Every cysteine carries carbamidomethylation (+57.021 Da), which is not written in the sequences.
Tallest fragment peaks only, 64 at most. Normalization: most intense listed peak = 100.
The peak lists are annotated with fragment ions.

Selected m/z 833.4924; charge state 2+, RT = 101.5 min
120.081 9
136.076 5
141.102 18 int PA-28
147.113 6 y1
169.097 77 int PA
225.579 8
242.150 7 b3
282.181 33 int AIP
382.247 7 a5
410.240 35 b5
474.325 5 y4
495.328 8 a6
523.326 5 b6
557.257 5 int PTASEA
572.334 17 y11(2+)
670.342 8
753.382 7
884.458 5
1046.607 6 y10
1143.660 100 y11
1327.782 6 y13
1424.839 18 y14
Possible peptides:
1. GAIPALPTASEALTLLK (strong)
Chemical formula: C76H132N18O23 | Monoisotopic mass: 1664.9713 Da | Error: -0.6 ppm | Bonds covered: 7 of 16 | Source protein: Fructokinase-2 (FRK2, Q42896) | Residues: 309-325 | Organism: Solanum lycopersicum | Measured neutral mass: 1664.970 Da | Residues whose order the peaks leave open: G1-I3, T8-L13, T14-L16

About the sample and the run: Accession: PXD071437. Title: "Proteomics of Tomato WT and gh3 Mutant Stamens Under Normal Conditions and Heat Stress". The sample was prepared from Solanum lycopersicum. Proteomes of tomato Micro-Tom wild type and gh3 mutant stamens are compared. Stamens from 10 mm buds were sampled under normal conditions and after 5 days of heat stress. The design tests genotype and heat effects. Sample conditions: strain: Micro-Tom; material: stamens from 10 mm floral buds. Digest: trypsin. Which instrument? Q Exactive.